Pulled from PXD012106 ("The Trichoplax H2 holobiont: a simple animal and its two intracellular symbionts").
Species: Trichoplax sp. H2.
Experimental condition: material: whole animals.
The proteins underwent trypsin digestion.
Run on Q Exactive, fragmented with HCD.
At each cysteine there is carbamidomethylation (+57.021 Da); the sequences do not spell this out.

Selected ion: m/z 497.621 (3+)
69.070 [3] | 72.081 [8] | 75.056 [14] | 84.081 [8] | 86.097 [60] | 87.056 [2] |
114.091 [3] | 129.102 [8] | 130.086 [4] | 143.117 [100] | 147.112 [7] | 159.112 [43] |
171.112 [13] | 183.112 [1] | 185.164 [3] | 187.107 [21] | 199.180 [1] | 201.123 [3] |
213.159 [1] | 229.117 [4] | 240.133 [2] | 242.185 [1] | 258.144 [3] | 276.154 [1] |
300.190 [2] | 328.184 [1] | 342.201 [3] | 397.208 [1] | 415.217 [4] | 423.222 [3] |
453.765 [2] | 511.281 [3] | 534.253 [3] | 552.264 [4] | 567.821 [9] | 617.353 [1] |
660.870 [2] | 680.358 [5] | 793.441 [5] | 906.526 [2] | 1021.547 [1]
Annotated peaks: imm(V) = 72.081; imm(K-NH3) = 84.081; imm(L/I) = 86.097; y1-H2O+ = 129.102; y1-NH3+ = 130.086; a2+ = 143.117; y1+ = 147.112; SV-CO internal = 159.112; b2+ = 171.112; IS-H2O internal = 183.112; VL-CO internal = 185.164; SV internal = 187.107; IS internal = 201.123; VL internal = 213.159; LD internal = 229.117; b3-H2O+ = 240.133; IK internal = 242.185; b3+ = 258.144; y2+ = 276.154; ISV internal = 300.190; VLD internal = 328.184; LDI internal = 342.201; SVLD internal = 415.217; y3+ = 423.222; y7++ = 453.765; y8++ = 511.281; y4-H2O+ = 534.253; y4+ = 552.264; y9++ = 567.821; y10++ = 617.353; y11++ = 660.870; y5+ = 680.358; y6+ = 793.441; y7+ = 906.526; y8+ = 1021.547
Peptide matches:
1) GISVLDIIKEFEK, probability 0.99
Chemical formula: C69H115N15O21; Theoretical neutral mass: 1489.8392 Da; Protein match: UDP-glucose 4-epimerase (TRIADDRAFT_57929, B3S253); Observed mass: 1489.841 Da; Order not fixed by the main ion series: G1-I2